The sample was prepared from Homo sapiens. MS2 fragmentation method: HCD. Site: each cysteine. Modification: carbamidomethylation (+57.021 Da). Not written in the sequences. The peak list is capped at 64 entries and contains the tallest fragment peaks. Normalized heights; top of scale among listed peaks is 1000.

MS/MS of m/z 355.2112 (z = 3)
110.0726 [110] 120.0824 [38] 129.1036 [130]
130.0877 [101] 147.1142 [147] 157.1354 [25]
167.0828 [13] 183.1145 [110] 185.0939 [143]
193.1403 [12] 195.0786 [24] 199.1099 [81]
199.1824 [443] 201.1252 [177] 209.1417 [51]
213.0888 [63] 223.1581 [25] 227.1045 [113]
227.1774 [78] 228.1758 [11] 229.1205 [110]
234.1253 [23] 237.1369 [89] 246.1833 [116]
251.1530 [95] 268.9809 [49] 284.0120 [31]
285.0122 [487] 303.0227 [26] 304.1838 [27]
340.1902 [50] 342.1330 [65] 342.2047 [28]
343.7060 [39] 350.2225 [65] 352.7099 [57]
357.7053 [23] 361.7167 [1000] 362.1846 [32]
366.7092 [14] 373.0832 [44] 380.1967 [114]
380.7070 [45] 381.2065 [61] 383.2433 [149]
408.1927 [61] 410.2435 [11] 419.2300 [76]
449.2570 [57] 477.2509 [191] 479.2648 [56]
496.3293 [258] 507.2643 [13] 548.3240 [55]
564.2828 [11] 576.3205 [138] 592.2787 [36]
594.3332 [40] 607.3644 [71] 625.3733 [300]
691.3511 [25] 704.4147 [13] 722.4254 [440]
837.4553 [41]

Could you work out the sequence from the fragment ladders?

For the precursor at m/z 355.2112 in charge state 3+, the neutral mass is 1062.612 Da.

y-ion series, C-terminus onward, starting at 19.018 (water plus a proton):
y1 147.1142: +128.0964 = K
y2 246.1833: +99.0691 = V
y3 383.2433: +137.0600 = H
y4 496.3293: +113.0860 = L/I
y5 625.3733: +129.0440 = E
y6 722.4254: +97.0521 = P
y7 837.4553: +115.0299 = D
Step from the last y ion to MH+: 226.16 = possibly L/I + L/I

The b series goes from the N-terminus, and its starting value is a proton (1.007):
b2 227.1774: +226.1701 = possibly L/I + L/I
b3 342.2047: +115.0273 = D

Together the steps give [226.1701 Da]DPELHVK, with each open stretch written as its mass. L is written for L/I.

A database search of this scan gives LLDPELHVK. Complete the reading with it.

- LL: calculated 226.168, observed 226.1701
Calculated mass 1062.607 Da; observed 1062.612 Da.

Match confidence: almost certain
Peak identities: 361.7167 = y6(2+), 199.1824 = a2, 722.4254 = y6, 625.3733 = y5, 496.3293 = y4, 477.2509 = PELH internal, 201.1252 = LD-28 internal, 383.2433 = y3, 147.1142 = y1, 185.0939 = DP-28 internal, 576.3205 = PELHV internal, 129.1036 = y1-18, 246.1833 = y2, 380.1967 = ELH internal, 227.1045 = PE internal, 229.1205 = LD internal, 110.0726 = imm H, 130.0877 = y1-17, 251.1530 = LH internal, 237.1369 = HV internal, 199.1099 = PE-28 internal, 227.1774 = b2, 419.2300 = y7(2+), 607.3644 = y5-18, 350.2225 = LHV internal, 342.1330 = DPE internal, 213.0888 = DP internal, 352.7099 = y6-18(2+), 479.2648 = ELHV internal, 209.1417 = HV-28 internal, 340.1902 = PEL internal, 837.4553 = y7, 362.1846 = ELH-18 internal, 342.2047 = b3, 304.1838 = y5-18(2+), 223.1581 = LH-28 internal, 704.4147 = y6-18